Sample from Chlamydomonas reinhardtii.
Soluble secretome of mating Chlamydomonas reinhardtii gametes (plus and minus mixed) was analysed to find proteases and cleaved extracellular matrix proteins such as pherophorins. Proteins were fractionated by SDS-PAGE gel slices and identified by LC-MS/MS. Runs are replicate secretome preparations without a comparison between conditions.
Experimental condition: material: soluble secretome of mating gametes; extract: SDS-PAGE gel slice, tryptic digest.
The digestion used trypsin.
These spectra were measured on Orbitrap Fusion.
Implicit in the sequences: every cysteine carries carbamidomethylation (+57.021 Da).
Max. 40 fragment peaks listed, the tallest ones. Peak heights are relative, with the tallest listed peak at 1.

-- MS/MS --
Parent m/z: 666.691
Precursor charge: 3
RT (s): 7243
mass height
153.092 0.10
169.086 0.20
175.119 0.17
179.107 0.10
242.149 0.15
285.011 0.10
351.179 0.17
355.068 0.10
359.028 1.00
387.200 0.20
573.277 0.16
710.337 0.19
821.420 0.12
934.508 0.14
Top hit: LQVDHIDLLQIHWPDR (fairly confident)
Intensity explained: 39%
Backbone bonds with an ion: 7 of 15
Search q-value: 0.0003
Taxon: Chlamydomonas reinhardtii
Measured neutral mass: 1997.051 Da
Order taken from the database: L1-Q2, V3-D7, L9-I11, P14-D15
Identified fragments:
  175.119 y1
  242.149 b2
  387.200 y3
  573.277 y4
  710.337 y5
  821.420 b7
  934.508 b8